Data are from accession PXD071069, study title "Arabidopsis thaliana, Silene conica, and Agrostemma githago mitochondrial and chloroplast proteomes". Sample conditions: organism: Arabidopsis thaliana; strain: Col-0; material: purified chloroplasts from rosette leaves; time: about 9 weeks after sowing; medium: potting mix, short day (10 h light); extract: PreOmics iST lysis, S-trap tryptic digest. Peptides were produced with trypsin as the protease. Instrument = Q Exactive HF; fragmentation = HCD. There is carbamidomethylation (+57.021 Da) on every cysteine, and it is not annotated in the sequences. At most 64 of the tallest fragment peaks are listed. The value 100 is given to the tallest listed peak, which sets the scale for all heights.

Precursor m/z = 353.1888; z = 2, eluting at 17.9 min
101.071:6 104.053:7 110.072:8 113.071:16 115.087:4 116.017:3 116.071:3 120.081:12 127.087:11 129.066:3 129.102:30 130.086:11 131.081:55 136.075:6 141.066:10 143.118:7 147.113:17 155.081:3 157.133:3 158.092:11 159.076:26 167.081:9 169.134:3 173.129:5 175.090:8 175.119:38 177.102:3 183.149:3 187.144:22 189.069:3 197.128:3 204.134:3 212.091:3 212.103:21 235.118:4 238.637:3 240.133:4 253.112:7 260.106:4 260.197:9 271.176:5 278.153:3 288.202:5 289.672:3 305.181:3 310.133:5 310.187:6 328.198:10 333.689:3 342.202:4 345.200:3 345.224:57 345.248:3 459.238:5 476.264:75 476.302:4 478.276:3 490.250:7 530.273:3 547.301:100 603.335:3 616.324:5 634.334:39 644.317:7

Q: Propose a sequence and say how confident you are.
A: ASAMGLR
Confidence in the match: high, 99%

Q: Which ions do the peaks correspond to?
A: y1 (175.119) | y2 (288.202) | y3 (345.224) | y4 (476.264) | y4(2+) (238.637) | y5 (547.301) | y6 (634.334) | b2 (159.076) | y1-17 (158.092) | y2-17 (271.176) | y3-17 (328.198) | y4-17 (459.238) | y5-17 (530.273) | y6-18 (616.324) | b2-18 (141.066) | b3-18 (212.103) | a2 (131.081) | internal MG (189.069) | internal AMG (260.106) | imm M (104.053)

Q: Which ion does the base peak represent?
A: What appears at m/z 547.301 is y5, namely the last 5 residues (AMGLR), charge 1+.

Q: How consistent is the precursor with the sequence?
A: A theoretical m/z of 353.1892 puts the error at -1.3 ppm.

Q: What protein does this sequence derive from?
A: Large ribosomal RNA subunit accumulation protein YCED homolog 1, chloroplastic (At3g19810, Q9LT27, Arabidopsis thaliana), residues 136 to 142; number of other genes with the same peptide: 3.

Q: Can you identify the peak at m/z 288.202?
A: Ion: y2. m/z: 288.202. Corresponds to the last 2 residues (LR), charge 1+.